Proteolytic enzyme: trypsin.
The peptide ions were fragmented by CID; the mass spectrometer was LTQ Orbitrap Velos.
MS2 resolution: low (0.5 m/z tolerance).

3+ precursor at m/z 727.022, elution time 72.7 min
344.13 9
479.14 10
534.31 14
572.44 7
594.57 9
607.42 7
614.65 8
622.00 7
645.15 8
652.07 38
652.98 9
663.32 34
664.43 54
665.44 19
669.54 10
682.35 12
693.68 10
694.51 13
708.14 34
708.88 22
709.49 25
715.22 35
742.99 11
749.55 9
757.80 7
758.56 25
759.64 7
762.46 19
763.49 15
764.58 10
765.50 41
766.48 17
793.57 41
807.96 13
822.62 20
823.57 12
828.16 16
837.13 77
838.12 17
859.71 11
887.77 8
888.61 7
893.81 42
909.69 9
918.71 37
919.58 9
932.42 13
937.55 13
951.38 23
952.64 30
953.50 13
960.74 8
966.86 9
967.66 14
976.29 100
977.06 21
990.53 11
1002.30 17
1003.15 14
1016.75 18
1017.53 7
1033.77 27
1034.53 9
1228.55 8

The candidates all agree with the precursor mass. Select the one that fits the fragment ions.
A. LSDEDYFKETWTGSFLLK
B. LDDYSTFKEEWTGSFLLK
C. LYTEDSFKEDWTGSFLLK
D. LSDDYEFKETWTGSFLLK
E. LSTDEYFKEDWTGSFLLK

The peptide is LDDYSTFKEEWTGSFLLK (B).

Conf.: firm, 99%
Explained peaks: 607.42 -> y(5) | 664.43 -> y(6) | 765.50 -> y(7) | 669.54 -> y(11)(2+) | 742.99 -> y(12)(2+) | 793.57 -> y(13)(2+) | 837.13 -> y(14)(2+) | 918.71 -> y(15)(2+) | 976.29 -> y(16)(2+) | 1033.77 -> y(17)(2+) | 344.13 -> b(3) | 1228.55 -> b(10) | 614.65 -> b(10)(2+) | 708.14 -> b(11)(2+) | 758.56 -> b(12)(2+) | 960.74 -> b(16)(2+) | 749.55 -> b(12)-18(2+) | 951.38 -> y(8) or b(16)-18(2+) | 665.44 -> y(6) M+1 | 766.48 -> y(7) M+1